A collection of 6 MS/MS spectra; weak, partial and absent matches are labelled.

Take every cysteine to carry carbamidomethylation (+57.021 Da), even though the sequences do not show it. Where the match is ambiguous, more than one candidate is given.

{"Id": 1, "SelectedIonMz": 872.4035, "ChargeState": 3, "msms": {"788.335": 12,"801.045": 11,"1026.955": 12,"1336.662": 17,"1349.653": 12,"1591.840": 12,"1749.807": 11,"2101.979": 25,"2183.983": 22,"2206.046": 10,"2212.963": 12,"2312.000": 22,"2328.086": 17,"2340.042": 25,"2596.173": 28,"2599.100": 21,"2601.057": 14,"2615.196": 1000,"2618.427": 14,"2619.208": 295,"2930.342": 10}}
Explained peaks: -
Peptide call: unidentified

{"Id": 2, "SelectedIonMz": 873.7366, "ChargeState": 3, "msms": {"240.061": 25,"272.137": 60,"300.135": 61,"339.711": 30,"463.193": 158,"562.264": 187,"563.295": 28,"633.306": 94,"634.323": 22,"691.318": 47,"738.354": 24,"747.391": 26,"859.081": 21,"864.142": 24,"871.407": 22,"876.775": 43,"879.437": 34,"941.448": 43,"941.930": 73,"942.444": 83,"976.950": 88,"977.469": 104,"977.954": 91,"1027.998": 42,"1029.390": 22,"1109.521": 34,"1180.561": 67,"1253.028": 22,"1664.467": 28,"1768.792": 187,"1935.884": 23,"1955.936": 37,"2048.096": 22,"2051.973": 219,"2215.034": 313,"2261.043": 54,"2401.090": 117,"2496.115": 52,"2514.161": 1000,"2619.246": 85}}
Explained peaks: -
Peptide call: none found

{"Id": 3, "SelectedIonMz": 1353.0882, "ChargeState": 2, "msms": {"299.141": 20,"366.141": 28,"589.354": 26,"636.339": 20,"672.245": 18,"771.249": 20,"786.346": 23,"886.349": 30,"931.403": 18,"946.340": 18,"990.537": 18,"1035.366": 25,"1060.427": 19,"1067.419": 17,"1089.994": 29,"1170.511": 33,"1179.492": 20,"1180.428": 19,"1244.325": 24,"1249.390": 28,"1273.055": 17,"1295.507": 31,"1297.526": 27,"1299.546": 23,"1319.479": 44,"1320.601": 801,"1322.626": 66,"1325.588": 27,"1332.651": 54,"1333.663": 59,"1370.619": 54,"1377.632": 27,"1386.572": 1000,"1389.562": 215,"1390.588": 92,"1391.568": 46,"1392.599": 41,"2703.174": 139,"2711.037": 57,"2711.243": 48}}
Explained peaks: -
Peptide call: no reliable match

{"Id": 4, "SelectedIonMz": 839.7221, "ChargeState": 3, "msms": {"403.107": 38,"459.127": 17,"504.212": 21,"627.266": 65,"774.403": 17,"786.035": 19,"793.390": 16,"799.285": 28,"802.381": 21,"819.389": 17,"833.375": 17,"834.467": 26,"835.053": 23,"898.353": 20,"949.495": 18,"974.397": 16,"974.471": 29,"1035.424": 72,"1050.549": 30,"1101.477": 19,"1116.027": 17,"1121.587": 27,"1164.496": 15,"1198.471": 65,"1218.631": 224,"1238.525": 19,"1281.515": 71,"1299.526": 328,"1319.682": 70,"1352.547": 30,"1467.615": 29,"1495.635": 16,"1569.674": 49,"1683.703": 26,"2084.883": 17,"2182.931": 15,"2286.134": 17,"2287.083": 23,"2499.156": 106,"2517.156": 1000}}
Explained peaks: -
Peptide call: unknown

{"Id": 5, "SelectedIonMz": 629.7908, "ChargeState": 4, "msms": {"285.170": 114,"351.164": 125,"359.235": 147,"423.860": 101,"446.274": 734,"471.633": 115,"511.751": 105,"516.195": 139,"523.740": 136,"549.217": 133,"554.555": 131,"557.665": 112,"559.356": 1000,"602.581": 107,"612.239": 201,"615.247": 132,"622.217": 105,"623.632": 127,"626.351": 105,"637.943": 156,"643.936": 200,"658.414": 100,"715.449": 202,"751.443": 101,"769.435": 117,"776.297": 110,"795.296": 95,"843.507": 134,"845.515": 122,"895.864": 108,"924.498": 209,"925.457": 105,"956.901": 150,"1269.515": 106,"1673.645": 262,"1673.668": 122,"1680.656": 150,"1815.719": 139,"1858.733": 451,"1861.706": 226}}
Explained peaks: -
Peptide call: not identified

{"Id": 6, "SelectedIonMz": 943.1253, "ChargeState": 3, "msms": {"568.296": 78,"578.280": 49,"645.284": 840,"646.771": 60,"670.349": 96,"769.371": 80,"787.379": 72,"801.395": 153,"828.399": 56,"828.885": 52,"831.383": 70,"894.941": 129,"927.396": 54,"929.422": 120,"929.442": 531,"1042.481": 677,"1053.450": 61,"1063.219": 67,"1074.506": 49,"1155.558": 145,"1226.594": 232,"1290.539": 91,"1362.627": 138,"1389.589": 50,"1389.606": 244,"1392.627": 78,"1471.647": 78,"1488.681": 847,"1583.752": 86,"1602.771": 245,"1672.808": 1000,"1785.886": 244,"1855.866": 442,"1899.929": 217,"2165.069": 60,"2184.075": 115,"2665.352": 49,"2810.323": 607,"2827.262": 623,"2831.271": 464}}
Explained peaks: y15 2+ = 929.442 | y19-H2O 2+ = 1155.558
Peptide call: ALMLAENARMQGLSEFFFSRHEDK
How sure: doubtful
Could also be: nothing close

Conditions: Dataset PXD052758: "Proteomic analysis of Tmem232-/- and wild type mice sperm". The sample was taken from Mus musculus. Digest: trypsin. Spectra from timsTOF Pro. Multiply charged fragments may be listed at their singly charged m/z, since the data were charge-deconvoluted.